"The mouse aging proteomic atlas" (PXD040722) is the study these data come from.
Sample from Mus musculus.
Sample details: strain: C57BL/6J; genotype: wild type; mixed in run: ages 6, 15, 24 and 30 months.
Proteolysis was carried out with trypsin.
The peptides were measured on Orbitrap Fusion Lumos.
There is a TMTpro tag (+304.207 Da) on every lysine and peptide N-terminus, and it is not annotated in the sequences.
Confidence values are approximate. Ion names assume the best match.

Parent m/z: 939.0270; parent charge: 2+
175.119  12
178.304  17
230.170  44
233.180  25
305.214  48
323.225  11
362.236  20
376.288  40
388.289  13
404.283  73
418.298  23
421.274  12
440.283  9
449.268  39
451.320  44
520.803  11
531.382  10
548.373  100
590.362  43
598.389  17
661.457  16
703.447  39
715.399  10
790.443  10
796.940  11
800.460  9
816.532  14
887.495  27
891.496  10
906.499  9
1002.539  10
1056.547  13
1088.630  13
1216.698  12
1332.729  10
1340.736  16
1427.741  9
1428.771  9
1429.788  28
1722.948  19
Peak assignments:
305.214	whole tag
362.236	b_1
421.274	a_2
449.268	b_2
451.320	y_1
598.389	y_2
790.443	b_5
800.460	y_3
887.495	y_4
891.496	b_6
Possible sequences: {"GSPPFTVSW(+15.99)FK": "fairly confident, 90%"}
Elemental formula: C78[13C]14H135N15[15N]4O22; Calculated monoisotopic mass: 1876.0380 Da; Precursor mass error: +0.8 ppm; Cleavages seen: 8 of 10; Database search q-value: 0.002; Protein's organism: Mus musculus; Neutral mass: 1876.039 Da